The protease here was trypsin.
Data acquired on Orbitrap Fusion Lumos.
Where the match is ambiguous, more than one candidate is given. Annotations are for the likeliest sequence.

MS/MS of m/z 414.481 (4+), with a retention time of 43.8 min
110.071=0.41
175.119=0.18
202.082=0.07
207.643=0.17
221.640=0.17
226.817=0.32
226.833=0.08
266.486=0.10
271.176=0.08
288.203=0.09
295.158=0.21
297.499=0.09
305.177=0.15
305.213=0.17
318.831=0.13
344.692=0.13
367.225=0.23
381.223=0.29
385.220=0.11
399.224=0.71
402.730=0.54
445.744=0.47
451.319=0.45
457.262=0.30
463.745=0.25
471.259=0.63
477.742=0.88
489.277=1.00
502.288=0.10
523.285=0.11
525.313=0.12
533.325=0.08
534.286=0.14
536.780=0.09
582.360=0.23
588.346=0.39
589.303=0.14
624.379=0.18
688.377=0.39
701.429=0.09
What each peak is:
mz,ion
110.071,Imm-H
175.119,y1
202.082,int(SN)
221.640,b1^2
271.176,y2-NH3
288.203,y2
295.158,b2^2
305.213,whole tag
318.831,b5^3
344.692,b3^2
385.220,y3-NH3
477.742,b5^2
489.277,y4
525.313,b2-CH4SO
534.286,b6^2
588.346,y5
589.303,b2
624.379,b3-CH4SO
688.377,b3
701.429,y6
Interpretation: [+304.2071]-HM[+15.9949]VHELVSNLR
Estimated confidence: 0.99
PTMs: a TMTpro tag on the N-terminus and oxidation on M2 | Formula: C65[13C]7H120N20[15N]2O20S | Explained intensity: 49% | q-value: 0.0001 | Precursor neutral mass: 1653.895 Da